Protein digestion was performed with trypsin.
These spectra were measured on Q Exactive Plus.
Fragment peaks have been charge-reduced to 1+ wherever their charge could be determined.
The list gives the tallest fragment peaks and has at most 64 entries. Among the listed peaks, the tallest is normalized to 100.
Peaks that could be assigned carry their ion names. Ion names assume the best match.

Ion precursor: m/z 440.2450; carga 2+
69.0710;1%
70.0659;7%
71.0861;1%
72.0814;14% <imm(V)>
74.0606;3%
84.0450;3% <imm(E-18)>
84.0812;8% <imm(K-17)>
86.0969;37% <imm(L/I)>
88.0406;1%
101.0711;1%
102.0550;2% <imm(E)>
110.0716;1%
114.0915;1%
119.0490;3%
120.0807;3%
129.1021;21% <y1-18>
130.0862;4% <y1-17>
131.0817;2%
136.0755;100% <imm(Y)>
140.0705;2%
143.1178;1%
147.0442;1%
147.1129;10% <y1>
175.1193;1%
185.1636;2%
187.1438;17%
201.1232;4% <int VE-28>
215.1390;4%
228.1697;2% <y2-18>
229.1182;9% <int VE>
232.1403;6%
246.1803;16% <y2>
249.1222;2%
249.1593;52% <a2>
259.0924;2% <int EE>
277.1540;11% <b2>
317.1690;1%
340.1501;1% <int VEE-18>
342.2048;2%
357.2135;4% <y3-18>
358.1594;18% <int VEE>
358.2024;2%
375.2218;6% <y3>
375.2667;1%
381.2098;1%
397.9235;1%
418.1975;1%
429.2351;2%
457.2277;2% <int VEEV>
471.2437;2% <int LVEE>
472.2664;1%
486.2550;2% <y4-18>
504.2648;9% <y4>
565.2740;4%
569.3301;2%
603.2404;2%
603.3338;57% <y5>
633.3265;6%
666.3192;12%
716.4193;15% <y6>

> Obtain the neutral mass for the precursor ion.
Take the m/z, subtract 1.00728, multiply what remains by 2, and you get 878.475 Da.

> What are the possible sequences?
YLVEEVK
Match probability: 0.99

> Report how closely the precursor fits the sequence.
Calculation gives m/z 440.2447, hence an error of +0.6 ppm.

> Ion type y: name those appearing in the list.
y1, y2, y3, y4, y5 and y6.

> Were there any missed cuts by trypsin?
Zero.

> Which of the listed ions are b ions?
b2.